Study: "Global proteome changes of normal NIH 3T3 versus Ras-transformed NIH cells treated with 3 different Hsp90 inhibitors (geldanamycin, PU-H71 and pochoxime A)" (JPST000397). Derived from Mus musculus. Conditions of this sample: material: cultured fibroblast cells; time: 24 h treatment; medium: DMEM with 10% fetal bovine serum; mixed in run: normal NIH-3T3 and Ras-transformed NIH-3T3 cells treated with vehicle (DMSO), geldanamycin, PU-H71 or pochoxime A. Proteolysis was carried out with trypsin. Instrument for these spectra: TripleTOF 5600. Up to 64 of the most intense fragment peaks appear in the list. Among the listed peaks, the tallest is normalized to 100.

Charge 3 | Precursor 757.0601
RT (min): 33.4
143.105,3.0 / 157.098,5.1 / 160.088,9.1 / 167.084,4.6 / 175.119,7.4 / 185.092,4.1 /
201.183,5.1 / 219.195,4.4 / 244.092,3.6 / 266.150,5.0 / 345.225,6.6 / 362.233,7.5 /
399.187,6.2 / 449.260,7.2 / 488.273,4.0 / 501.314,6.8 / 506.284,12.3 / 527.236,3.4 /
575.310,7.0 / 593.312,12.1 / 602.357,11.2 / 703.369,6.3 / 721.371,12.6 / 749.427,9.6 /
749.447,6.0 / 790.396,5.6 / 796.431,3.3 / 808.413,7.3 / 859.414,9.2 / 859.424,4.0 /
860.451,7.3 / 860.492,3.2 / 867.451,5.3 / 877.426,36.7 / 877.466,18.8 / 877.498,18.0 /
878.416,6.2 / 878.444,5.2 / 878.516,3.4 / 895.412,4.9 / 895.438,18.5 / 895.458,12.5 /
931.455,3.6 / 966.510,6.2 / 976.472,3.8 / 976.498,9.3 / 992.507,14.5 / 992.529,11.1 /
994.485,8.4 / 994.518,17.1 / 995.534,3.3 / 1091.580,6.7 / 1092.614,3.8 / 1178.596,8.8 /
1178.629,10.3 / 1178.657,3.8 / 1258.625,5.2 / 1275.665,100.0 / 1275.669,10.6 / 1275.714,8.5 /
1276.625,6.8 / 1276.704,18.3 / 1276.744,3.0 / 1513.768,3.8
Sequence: [+304.2054]-GSGSQSSVPSVDQFTGVGIR
Conf.: firm
Alternatives: -
PTMs: an iTRAQ 8-plex tag on the N-terminus | Elemental formula: C89[13C]7H157N28[15N]O34 | Monoisotopic mass: 2268.1653 Da | Precursor error: -3.0 ppm | Explained intensity: 53% | Bond coverage: 17 of 19 | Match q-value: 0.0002 | Species: Mus musculus | Stretches of unproven order: G16-V17, G18-I19
Identified fragments: {"y1": 175.119, "y3": 345.225, "y5": 501.314, "y6": 602.357, "y7": 749.427, "y8": 877.498, "y9": 992.507, "y11": 1178.629, "y12": 1275.669, "b1": 362.233, "b2": 449.260, "b3": 506.284, "b4": 593.312, "b5": 721.371, "b6": 808.413, "b7": 895.438, "b8": 994.518, "b9": 1091.580, "b10": 1178.596, "y8-NH3": 860.451, "y12-NH3": 1258.625, "b3-H2O": 488.273, "b4-H2O": 575.310, "b5-H2O": 703.369, "b6-H2O": 790.396, "b7-H2O": 877.426, "b7-NH3": 878.416, "b8-H2O": 976.498, "a7": 867.451, "a8": 966.510, "internal-GV": 157.098, "internal-PS": 185.092, "internal-DQ": 244.092, "internal-PSVD": 399.187}